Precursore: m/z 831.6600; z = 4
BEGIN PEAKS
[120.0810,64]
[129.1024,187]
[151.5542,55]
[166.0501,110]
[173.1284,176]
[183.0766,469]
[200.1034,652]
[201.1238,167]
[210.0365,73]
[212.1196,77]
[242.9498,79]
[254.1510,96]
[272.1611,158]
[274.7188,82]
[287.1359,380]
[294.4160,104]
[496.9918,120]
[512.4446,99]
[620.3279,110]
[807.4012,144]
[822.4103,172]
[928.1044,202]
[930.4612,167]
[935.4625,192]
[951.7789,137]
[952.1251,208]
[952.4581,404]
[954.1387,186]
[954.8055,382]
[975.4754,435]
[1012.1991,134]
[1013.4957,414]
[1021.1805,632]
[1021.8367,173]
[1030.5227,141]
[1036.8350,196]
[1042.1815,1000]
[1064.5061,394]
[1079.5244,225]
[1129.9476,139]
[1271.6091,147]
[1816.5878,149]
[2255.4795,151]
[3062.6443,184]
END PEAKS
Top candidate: AQSLAAEIDTASRDELM[Oxidation]EALKEQEEINFR
Estimated confidence: probable
Modifications: oxidation on M17
Bonds covered: 7 of 28
Protein match: Rab11 family-interacting protein 4 (RAB11FIP4, Q86YS3)
Position in protein: 585-613
Observed mass: 3322.611 Da
Residues the ladder does not order: A1-Q2, E7-K21, E24-R29
Annotation: y6 = 807.4012, y7 = 935.4625, y8 = 1064.5061, y23³⁺ = 928.1044, y25³⁺ = 975.4754, y27³⁺ = 1042.1815, b2 = 200.1034, b3 = 287.1359, b2-NH3 = 183.0766, internal SL-CO = 173.1284, internal SL = 201.1238, internal SLA-H2O = 254.1510, internal SLA = 272.1611, immonium F = 120.0810

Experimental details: In terms of species, the sample is from Homo sapiens. Enzyme: trypsin. Spectra were acquired by HCD fragmentation.